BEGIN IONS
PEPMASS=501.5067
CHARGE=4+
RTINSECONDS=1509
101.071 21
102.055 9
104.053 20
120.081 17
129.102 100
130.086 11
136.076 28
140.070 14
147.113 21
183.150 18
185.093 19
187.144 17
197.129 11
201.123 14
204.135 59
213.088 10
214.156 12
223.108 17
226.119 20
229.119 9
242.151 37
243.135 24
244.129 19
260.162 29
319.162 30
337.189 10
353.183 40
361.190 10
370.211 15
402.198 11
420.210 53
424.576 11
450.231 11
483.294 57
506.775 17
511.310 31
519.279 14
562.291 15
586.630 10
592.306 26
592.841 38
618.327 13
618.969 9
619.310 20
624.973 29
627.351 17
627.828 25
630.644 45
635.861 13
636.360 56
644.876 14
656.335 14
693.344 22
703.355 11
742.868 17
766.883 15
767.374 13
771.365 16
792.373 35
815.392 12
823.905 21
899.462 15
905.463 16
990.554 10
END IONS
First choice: IDKNFMNQIKDHVTN(+0.98)GK
Chance of being right: 0.99
Mods: deamidation on N15; Molecular formula: C86H139N25O28S; Calculated mass: 2001.9942 Da; Mass error: +1.7 ppm; Bonds covered: 15 of 16; Protein's organism: Cellulophaga lytica; Neutral mass: 2001.998 Da
Assignments:
  101.071 imm(Q)
  104.053 imm(M)
  120.081 imm(F)
  129.102 y1-H2O
  130.086 y1-NH3
  147.113 y1
  201.123 a2
  204.135 y2
  229.119 b2
  319.162 y3
  402.198 y4-H2O
  420.210 y4
  450.231 y8++
  506.775 y9++
  519.279 y5
  562.291 b14+++
  592.306 y15+++
  618.327 b5
  619.310 y11-NH3++
  627.828 y11++
  630.644 y16+++
  656.335 y6
  693.344 y12++
  742.868 b12++
  766.883 y13++
  771.365 y7
  815.392 y14-NH3++
  823.905 y14++
  899.462 y8

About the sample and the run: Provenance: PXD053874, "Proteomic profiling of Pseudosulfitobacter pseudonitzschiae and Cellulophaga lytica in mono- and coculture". Organisms in this study: Cellulophaga lytica and Pseudosulfitobacter pseudonitzschiae. Protease: trypsin. Data were collected with HCD fragmentation on Orbitrap Exploris 480.